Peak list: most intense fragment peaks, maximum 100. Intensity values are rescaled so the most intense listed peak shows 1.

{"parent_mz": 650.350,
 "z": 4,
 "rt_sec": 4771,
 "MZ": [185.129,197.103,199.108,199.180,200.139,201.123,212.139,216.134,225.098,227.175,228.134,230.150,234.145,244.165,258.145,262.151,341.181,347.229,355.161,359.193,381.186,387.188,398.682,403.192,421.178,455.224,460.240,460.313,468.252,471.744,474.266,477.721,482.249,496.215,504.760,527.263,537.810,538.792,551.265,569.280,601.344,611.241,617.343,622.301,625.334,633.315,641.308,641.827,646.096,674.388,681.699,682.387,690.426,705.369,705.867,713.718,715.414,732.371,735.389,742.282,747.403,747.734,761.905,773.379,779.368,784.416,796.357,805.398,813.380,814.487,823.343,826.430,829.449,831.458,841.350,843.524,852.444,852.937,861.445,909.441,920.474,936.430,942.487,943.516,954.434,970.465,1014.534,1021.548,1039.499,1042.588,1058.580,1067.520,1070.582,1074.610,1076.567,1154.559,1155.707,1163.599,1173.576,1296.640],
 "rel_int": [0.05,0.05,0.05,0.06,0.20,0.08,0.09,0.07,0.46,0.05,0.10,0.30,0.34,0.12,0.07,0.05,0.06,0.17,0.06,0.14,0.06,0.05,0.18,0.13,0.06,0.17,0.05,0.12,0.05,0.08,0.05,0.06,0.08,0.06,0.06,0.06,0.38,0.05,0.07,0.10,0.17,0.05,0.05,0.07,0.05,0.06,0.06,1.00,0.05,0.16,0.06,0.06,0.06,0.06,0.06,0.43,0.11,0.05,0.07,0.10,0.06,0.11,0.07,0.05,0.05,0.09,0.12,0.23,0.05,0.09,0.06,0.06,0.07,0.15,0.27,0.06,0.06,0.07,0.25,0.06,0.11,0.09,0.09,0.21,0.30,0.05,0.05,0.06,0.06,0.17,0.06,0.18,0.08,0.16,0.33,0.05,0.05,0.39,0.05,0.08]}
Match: TKETPPTAHLILPEQHMSLAQQK
ID confidence: 99%
Mods: none; Elemental formula: C114H188N32O35S; Intensity explained: 23%; Cleavages seen: 12 of 22; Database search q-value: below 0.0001; Protein's organism: Homo sapiens; Measured neutral mass: 2597.371 Da; Stretches of unproven order: T1-K2, P6-A8, P13-Q15, H16-M17, S18-L19, A20-K23
Assigned peaks: 212.139 -> b2-H2O | 230.150 -> b2 | 258.145 -> y2-NH3 | 341.181 -> b3-H2O | 355.161 -> internal PEQ | 359.193 -> b3 | 460.240 -> b4 | 471.744 -> y8²⁺ | 474.266 -> y4 | 482.249 -> b9²⁺ | 527.263 -> y9-NH3²⁺ | 538.792 -> b10²⁺ | 617.343 -> internal PPTAHL | 646.096 -> precursor-NH3⁴⁺ | 674.388 -> y6 | 705.369 -> y12²⁺ | 705.867 -> y12²⁺ isotope | 713.718 -> y19³⁺ | 747.403 -> y20³⁺ | 747.734 -> y20³⁺ isotope | 761.905 -> y13²⁺ | 826.430 -> b8 | 942.487 -> y8 | 1021.548 -> y18²⁺ | 1076.567 -> b10 | 1296.640 -> y11
Likely interfering peptide: TKENDAHLVEVNLNNIK/3 at m/z 651.02, with 715.414 -> y6 | 796.357 -> b7 | 909.441 -> b8 | 943.516 -> y8 | 1042.588 -> y9

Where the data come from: The study's record names Homo sapiens and Mus musculus. Digestion of the proteins employed trypsin. Acquired on Q Exactive.